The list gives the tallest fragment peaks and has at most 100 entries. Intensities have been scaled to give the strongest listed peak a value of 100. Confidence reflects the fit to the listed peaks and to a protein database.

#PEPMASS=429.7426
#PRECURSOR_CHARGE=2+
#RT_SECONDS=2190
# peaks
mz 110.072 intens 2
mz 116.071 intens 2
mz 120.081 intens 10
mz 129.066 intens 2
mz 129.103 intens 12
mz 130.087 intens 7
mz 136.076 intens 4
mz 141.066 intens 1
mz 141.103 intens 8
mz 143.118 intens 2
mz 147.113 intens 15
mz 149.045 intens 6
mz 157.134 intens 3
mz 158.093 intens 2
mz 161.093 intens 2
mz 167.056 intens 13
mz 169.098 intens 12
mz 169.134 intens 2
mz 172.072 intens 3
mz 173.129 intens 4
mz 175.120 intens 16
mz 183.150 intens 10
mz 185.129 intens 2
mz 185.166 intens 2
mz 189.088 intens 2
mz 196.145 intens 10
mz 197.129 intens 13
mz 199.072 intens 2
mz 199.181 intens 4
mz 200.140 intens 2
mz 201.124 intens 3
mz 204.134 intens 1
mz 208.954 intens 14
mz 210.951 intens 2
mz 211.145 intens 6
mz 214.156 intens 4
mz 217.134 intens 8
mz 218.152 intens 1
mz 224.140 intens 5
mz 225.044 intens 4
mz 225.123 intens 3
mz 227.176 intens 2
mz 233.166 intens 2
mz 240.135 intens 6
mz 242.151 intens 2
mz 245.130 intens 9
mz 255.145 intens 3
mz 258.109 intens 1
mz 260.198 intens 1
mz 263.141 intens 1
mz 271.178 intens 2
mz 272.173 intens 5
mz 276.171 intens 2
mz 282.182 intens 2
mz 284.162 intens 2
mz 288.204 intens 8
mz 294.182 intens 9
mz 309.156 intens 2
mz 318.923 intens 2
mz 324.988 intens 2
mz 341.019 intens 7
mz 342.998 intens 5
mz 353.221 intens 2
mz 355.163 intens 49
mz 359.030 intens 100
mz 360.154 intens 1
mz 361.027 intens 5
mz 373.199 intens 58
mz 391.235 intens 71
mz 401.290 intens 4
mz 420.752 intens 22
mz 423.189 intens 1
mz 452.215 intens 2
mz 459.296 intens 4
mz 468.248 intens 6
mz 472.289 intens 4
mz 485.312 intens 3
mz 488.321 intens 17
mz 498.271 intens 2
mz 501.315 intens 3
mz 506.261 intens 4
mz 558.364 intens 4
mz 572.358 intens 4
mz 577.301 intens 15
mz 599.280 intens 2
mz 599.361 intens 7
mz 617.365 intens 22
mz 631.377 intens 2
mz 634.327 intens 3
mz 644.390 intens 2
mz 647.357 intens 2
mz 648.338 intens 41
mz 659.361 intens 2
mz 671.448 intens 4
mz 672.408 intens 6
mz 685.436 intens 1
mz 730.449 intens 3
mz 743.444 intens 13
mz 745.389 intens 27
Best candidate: LPAADPFK (confident)
Precursor error: +6.9 ppm | Protein: Inhibitory synaptic factor 2A (INSYN2A, Q6ZSG2) | Protein's organism: Homo sapiens
Fragment assignments: F immonium 120.081; y1-H2O 129.103; y1-NH3 130.087; y1 147.113; a2 183.150; b2 211.145; int(PAA) 240.135; int(AAD) 258.109; y2-H2O 276.171; b3 282.182; y2 294.182; b4 353.221; int(PAAD) 355.163; int(DPF) 360.154; y7^2 373.199; y3 391.235; int(PAADP) 452.215; b5 468.248; y4 506.261; y5 577.301; int(PAADPF) 599.280; y6 648.338; y7 745.389

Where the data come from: Sample origin: Homo sapiens. Which fragmentation method? HCD.